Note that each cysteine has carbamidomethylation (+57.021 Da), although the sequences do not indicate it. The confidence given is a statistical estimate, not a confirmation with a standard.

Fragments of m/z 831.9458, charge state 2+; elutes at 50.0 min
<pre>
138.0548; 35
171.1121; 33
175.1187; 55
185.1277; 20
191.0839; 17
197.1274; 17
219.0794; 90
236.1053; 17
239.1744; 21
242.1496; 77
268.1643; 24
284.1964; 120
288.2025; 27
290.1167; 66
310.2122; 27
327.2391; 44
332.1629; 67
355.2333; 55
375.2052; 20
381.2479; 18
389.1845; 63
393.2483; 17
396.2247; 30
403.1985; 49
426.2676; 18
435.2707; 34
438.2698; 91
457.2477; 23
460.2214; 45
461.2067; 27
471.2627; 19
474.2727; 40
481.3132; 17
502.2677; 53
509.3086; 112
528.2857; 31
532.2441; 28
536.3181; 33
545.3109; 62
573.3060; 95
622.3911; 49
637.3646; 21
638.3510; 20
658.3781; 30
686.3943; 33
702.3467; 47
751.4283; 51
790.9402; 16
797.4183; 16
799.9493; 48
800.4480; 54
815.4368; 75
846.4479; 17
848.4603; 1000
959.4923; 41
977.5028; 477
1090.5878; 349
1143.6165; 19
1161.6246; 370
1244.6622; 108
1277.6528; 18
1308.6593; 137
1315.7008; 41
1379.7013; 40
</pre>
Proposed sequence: LGLAM[Oxidation]ALEPNTTFLR
Est. probability: 99%
Runners-up: none found
Calculated mass: 1661.8811 Da
Precursor error: -2.4 ppm
Bond coverage: 12 of 14
From protein: Fanconi anemia group E protein (FANCE, Q9HB96)
Protein positions: 510-524
Taxon: Homo sapiens
Measured neutral mass: 1661.877 Da
Order taken from the database: L1-G2, P9-N10
Annotation:
<pre>
138.0548; 35 n/a
171.1121; 33 b2
175.1187; 55 y1
185.1277; 20 internal-LA
191.0839; 17 internal-AM[Oxidation]-CO
197.1274; 17 n/a
219.0794; 90 internal-AM[Oxidation]
236.1053; 17 n/a
239.1744; 21 n/a
242.1496; 77 internal-GLA
268.1643; 24 n/a
284.1964; 120 b3
288.2025; 27 y2
290.1167; 66 internal-AM[Oxidation]A
310.2122; 27 n/a
327.2391; 44 a4
332.1629; 67 internal-LAM[Oxidation]
355.2333; 55 b4
375.2052; 20 n/a
381.2479; 18 n/a
389.1845; 63 internal-GLAM[Oxidation]
393.2483; 17 n/a
396.2247; 30 n/a
403.1985; 49 internal-LAM[Oxidation]A
426.2676; 18 n/a
435.2707; 34 y3
438.2698; 91 b5-CH4SO
457.2477; 23 n/a
460.2214; 45 n/a
461.2067; 27 internal-M[Oxidation]ALE
471.2627; 19 n/a
474.2727; 40 a5
481.3132; 17 n/a
502.2677; 53 b5
509.3086; 112 b6-CH4SO
528.2857; 31 n/a
532.2441; 28 n/a
536.3181; 33 y4
545.3109; 62 a6
573.3060; 95 b6
622.3911; 49 b7-CH4SO
637.3646; 21 y5
638.3510; 20 n/a
658.3781; 30 n/a
686.3943; 33 b7
702.3467; 47 n/a
751.4283; 51 b8-CH4SO
790.9402; 16 n/a
797.4183; 16 b8-H2O
799.9493; 48 parent-CH4SO++
800.4480; 54 parent-CH4SO++ 13C
815.4368; 75 b8
846.4479; 17 n/a
848.4603; 1000 y7
959.4923; 41 y8-H2O
977.5028; 477 y8
1090.5878; 349 y9
1143.6165; 19 y10-H2O
1161.6246; 370 y10
1244.6622; 108 y11-CH4SO
1277.6528; 18 n/a
1308.6593; 137 y11
1315.7008; 41 y12-CH4SO
1379.7013; 40 y12
</pre>

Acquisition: Organism(s): Homo sapiens. Proteolysis: trypsin. Dissociation method: HCD.